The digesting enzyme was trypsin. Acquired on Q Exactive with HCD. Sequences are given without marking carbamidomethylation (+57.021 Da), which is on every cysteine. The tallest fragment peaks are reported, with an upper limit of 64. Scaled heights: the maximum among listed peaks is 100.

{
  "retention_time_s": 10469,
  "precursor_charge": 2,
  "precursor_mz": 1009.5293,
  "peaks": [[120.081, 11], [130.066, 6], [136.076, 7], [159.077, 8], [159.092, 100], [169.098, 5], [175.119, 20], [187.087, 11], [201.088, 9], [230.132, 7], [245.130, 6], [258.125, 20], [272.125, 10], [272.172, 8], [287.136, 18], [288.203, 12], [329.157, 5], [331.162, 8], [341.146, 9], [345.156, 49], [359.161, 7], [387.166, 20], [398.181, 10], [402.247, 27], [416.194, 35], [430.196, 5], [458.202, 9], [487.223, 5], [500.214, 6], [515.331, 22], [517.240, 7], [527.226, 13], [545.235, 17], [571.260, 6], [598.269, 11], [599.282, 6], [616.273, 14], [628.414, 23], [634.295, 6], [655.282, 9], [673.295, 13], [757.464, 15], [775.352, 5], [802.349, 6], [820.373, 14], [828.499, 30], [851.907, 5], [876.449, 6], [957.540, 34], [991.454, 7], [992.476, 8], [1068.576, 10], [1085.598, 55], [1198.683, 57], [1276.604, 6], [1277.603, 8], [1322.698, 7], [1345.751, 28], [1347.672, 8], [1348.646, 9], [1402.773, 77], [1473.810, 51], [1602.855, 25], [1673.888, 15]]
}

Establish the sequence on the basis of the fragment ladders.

From precursor m/z 1009.5293 and charge 2+, the neutral mass comes to 2017.044 Da.

y ladder (C-terminus first), start = water + proton (19.018):
y1 175.119: +156.101 = R
y2 288.203: +113.084 = L/I
y3 402.247: +114.044 = N
y4 515.331: +113.084 = L/I
y5 628.414: +113.083 = L/I
y6 757.464: +129.050 = E
y7 828.499: +71.035 = A
y8 957.540: +129.041 = E
y9 1085.598: +128.058 = Q
y10 1198.683: +113.085 = L/I
y11 1345.751: +147.068 = F
y12 1402.773: +57.022 = G
y13 1473.810: +71.037 = A
y14 1602.855: +129.045 = E
y15 1673.888: +71.033 = A
Remainder from the last y ion to MH+: 344.16 = a stretch of undetermined residues

b ions in order from the N-terminus, measured from a proton (1.007):
b2 159.077: +158.070 = a gap that may be A + S, or G + T (this step gives no order)
b3 345.156: +186.079 = W
b4 416.194: +71.038 = A
b5 545.235: +129.041 = E
b6 616.273: +71.038 = A
b7 673.295: +57.022 = G
b8 820.373: +147.078 = F

From these steps alone: <gap 158.070>WAEAGFLQEAELLNLR. Mass does not tell L from I, so L stands for either.

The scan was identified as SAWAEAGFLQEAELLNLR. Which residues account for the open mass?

Gap 158.070 -> SA (158.069)
Peptide mass: 2017.027 Da (calculated).

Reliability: 90%
Fragment ions: immonium F at 120.081; b2 at 159.077; immonium W at 159.092; y1 at 175.119; int AE at 201.088; int AW at 258.125; int AEA at 272.125; y2 at 288.203; b3 at 345.156; int WAE at 387.166; b4-H2O at 398.181; y3 at 402.247; b4 at 416.194; int AWAE at 458.202; y4 at 515.331; a5 at 517.240; b5-H2O at 527.226; b5 at 545.235; b6-H2O at 598.269; b6 at 616.273; y5 at 628.414; b7-H2O at 655.282; b7 at 673.295; y6 at 757.464; b8-H2O at 802.349; b8 at 820.373; y7 at 828.499; y8 at 957.540; y9-NH3 at 1068.576; y9 at 1085.598; y10 at 1198.683; y11 at 1345.751; y12 at 1402.773; y13 at 1473.810; y14 at 1602.855; y15 at 1673.888